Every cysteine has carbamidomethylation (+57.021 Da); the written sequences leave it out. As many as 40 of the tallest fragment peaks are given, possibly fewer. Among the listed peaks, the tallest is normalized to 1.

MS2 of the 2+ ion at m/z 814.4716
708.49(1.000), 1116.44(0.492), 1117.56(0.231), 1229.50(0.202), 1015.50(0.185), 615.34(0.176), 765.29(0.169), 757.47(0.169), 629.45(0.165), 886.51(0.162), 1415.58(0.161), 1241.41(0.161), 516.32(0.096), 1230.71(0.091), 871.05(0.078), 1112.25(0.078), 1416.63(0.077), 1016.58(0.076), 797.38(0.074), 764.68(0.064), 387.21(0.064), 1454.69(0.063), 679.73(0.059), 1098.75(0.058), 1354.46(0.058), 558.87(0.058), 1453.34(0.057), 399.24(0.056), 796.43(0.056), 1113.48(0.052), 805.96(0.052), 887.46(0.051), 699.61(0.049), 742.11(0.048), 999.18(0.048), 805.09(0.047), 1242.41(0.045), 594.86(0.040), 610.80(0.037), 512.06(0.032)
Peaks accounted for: 387.21 [y3 +IVR], 516.32 [y4 +E], 629.45 [y5 +L], 757.47 [y6 +K], 886.51 [y7 +E], 1015.50 [y8 +E], 1116.44 [y9 +T], 558.87 [y9 2+], 1229.50 [y10 +I], 615.34 [y10 2+], 679.73 [y11 2+ +E], 1415.58 [y12 +G], 708.49 [y12 2+], 765.29 [y13 2+ +I], 399.24 [b4], 512.06 [b5 +I], 742.11 [b7 +TE], 999.18 [b9 +EK], 1112.25 [b10 +L], 1241.41 [b11 +E], 1354.46 [b12 +I], 887.46 [y7 13C], 1016.58 [y8 13C], 1117.56 [y9 13C], 1242.41 [b11 13C], 1416.63 [y12 13C]
Sequence: VIGEITEEKLEIVR (secure, 99%)
PTMs: none; Elemental formula: C72H126N18O24; Precursor mass error: +5.8 ppm; Intensity explained: 83%; Precursor neutral mass: 1626.929 Da

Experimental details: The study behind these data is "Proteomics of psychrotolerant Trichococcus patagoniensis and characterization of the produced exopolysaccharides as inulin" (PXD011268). Source organism: Trichococcus patagoniensis. The sample: strain: DSM 18806T; material: cells; treatment: growth at 30 °C; extract: French press lysate, in-gel tryptic digest; fraction: gel slice b. The digesting enzyme was trypsin. Fragmentation was carried out by CID, with LTQ Orbitrap as the instrument. Fragment m/z values are accurate only to about 0.5.